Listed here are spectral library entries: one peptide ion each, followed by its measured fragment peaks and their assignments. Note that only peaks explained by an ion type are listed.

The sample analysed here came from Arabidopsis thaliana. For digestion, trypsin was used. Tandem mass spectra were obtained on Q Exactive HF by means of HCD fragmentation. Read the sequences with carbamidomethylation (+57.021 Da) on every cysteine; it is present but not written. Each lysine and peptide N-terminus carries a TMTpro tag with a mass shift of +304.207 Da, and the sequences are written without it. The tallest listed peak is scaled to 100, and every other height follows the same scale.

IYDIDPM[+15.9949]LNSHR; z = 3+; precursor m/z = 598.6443
110.072 [42] [imm(H)]
112.087 [9] [imm(R-NH3)]
136.076 [68] [imm(Y)]
158.093 [14] [y1-NH3]
175.119 [78] [y1]
305.215 [58] [tag ion]
390.304 [23] [a1]
399.210 [9] [y3]
403.717 [16] [y7-CH4SO(2+)]
418.299 [60] [b1]
435.716 [11] [y7(2+)]
513.253 [24] [y4]
581.362 [19] [b2]
626.337 [43] [y5]
696.389 [100] [b3]
709.373 [28] [y6-CH4SO]
773.372 [8] [y6]
806.427 [52] [y7-CH4SO]
Assignment confidence: high

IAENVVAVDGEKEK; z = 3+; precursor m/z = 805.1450
305.214 [87] [tag ion]
315.130 [10] [internal-AEN]
390.304 [36] [a1]
414.199 [8] [internal-AENV]
418.298 [78] [b1]
451.320 [100] [y1]
489.336 [26] [b2]
506.837 [8] [y3(2+)]
562.351 [7] [y2-H2O]
580.363 [31] [y2]
599.868 [43] [y5(2+)]
618.377 [28] [b3]
619.372 [9] [internal-GEK]
657.383 [8] [y6(2+)]
706.917 [6] [y7(2+)]
732.420 [65] [b4]
742.434 [9] [y8(2+)]
791.969 [7] [y9(2+)]
803.493 [16] [a5]
831.490 [58] [b5]
930.557 [33] [b6]
1001.598 [26] [b7]
1012.668 [8] [y3]
1100.663 [9] [b8]
1198.731 [18] [y5]
1215.693 [19] [b9]
1313.752 [17] [y6]
1483.861 [15] [y8]
1582.925 [8] [y9]
Assignment confidence: high

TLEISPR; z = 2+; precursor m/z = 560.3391
102.056 [11] [imm(E)]
112.087 [27] [imm(R-NH3)]
158.093 [27] [y1-NH3]
175.119 [58] [y1]
255.146 [100] [y2-NH3]
272.172 [49] [y2]
305.215 [19] [tag ion]
342.178 [28] [y3-NH3]
359.204 [22] [y3]
406.263 [27] [b1]
454.277 [7] [y4-H2O]
472.288 [86] [y4]
491.349 [5] [a2]
519.347 [29] [b2]
601.332 [10] [y5]
620.395 [13] [a3]
648.389 [100] [b3]
714.415 [12] [y6]
733.480 [8] [a4]
761.474 [23] [b4]
820.512 [4] [a5]
830.494 [8] [b5-H2O]
848.507 [17] [b5]
Assignment confidence: high